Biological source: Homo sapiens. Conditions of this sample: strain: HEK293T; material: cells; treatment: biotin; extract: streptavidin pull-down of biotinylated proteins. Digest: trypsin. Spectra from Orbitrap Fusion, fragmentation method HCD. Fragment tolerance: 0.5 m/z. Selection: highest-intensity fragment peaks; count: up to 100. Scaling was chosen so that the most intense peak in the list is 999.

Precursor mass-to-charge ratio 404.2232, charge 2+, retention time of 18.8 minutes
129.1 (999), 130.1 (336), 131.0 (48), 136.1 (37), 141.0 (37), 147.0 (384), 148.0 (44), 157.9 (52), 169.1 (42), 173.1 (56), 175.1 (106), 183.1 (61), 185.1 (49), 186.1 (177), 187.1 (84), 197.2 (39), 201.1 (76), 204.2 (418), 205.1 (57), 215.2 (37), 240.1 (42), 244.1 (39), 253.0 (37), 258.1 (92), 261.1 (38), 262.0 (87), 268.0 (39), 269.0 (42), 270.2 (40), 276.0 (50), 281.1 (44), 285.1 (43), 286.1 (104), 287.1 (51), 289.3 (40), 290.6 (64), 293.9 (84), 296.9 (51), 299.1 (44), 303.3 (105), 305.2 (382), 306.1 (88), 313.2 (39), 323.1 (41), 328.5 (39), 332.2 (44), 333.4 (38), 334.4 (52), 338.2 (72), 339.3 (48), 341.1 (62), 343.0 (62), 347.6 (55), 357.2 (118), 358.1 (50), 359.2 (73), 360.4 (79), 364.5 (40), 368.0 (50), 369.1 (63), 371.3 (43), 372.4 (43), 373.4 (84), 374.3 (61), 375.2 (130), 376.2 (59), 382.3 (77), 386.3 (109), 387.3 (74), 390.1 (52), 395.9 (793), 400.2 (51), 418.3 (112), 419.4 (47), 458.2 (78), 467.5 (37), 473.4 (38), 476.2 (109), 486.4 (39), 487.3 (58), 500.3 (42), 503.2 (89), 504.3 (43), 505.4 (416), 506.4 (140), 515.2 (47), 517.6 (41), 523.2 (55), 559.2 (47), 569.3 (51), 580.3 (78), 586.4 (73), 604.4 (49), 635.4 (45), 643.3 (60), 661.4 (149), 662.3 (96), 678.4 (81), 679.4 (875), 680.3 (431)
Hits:
- KC(pam)SLTGK	probable
Chemical formula: C33H62N10O11S
Theoretical neutral mass: 806.4320 Da
Matched intensity: 46%
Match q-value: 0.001
Taxon: Gallus gallus
Annotated peaks:
| m/z | ion |
|---|---|
| 129.1 | y1-H2O+ |
| 679.4 | y6+ |
| 680.3 | y6+ M+1 |
| 204.2 | y2+ |
| 505.4 | y5+ |
| 147.0 | y1+ |
| 305.2 | y3+ |
| 186.1 | y2-H2O+ |
| 661.4 | b6+ |
| 506.4 | y5+ M+1 |
| 418.3 | y4+ |
| 303.3 | b2+ |
| 286.1 | b2-NH3+ |
| 503.2 | b4+ |
| 643.3 | b6-H2O+ |
| 487.3 | y5-H2O+ |
| 390.1 | b3+ |